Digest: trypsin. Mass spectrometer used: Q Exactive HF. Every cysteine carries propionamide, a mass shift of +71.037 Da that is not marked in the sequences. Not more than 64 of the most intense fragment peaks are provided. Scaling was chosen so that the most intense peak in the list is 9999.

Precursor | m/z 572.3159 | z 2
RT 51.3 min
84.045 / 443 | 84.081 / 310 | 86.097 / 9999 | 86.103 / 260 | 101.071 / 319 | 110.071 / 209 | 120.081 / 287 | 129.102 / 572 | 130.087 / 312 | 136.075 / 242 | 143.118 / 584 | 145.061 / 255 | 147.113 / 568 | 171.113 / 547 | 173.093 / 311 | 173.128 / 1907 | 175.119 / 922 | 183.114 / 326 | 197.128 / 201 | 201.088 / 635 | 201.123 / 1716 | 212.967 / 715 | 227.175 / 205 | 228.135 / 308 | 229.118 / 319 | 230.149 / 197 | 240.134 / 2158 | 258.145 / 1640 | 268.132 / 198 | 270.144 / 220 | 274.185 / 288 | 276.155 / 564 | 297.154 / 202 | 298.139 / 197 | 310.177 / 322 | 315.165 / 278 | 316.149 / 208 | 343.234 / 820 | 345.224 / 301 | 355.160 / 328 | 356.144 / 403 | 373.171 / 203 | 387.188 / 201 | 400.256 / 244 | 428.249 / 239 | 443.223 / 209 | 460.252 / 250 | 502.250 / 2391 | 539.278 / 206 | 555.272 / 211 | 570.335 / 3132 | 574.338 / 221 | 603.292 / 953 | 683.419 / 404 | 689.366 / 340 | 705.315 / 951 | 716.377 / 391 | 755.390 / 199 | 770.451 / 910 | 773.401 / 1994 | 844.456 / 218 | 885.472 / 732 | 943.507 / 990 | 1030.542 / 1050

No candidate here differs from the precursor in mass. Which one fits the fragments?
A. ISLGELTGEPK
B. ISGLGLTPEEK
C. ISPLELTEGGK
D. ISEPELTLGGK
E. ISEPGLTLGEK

Answer: B

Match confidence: near certain
Identified fragments: y1 at 147.113 | y2 at 276.155 | y4 at 502.250 | y5 at 603.292 | y6 at 716.377 | y7 at 773.401 | y9 at 943.507 | y10 at 1030.542 | b2 at 201.123 | b3 at 258.145 | b5 at 428.249 | y1-H2O at 129.102 | y1-NH3 at 130.087 | y3-H2O at 387.188 | y7-H2O at 755.390 | b2-H2O at 183.114 | b3-H2O at 240.134 | a2 at 173.128 | a3 at 230.149 | a5 at 400.256 | int(GL-CO) at 143.118 | int(GL) at 171.113 | int(GLG) at 228.135 | int(SGLG) at 315.165 | int(PEE) at 356.144 | immonium E-H2O at 84.045 | immonium K-NH3 at 84.081 | immonium L/I at 86.097
Looks chimeric with: GSLDSLPQAVR (2+, m/z 571.81): b2 at 145.061 | y1 at 175.119 | y2 at 274.185 | y3 at 345.224 | b4 at 373.171 | y5 at 570.335 | y6 at 683.419 | y7 at 770.451 | y8 at 885.472